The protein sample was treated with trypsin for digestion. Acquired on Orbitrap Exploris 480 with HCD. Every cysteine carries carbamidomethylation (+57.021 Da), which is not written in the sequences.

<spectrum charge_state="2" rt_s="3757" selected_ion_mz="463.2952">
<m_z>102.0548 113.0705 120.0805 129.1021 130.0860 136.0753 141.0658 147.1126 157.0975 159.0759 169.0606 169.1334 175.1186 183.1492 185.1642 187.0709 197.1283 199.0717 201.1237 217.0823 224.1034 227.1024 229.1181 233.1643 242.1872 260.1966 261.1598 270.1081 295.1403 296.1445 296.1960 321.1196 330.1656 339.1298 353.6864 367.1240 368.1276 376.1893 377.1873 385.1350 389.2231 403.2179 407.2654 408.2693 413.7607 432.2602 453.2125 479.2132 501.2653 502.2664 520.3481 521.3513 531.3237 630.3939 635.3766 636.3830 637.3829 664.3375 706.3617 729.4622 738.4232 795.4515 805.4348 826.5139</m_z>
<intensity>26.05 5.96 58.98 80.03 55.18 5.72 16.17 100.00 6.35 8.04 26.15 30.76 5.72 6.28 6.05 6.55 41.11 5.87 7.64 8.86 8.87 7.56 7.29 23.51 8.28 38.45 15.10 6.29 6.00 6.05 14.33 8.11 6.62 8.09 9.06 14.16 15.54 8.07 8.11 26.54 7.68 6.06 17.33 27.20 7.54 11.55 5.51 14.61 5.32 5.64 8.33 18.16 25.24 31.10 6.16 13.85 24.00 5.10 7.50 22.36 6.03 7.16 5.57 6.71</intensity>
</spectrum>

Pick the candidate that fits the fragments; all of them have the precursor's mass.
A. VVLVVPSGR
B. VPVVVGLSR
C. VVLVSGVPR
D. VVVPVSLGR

Chosen: B (VPVVVGLSR). Ion matches (b and y): 3 for A, 9 for B, 3 for C and 5 for D.

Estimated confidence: 99%
Matched peaks: a(2) 169.1334, y(1) 175.1186, b(2) 197.1283, b(3) 296.1960, y(8)^2 413.7607, y(4) 432.2602, y(5) 531.3237, y(6) 630.3939, y(7) 729.4622, y(8) 826.5139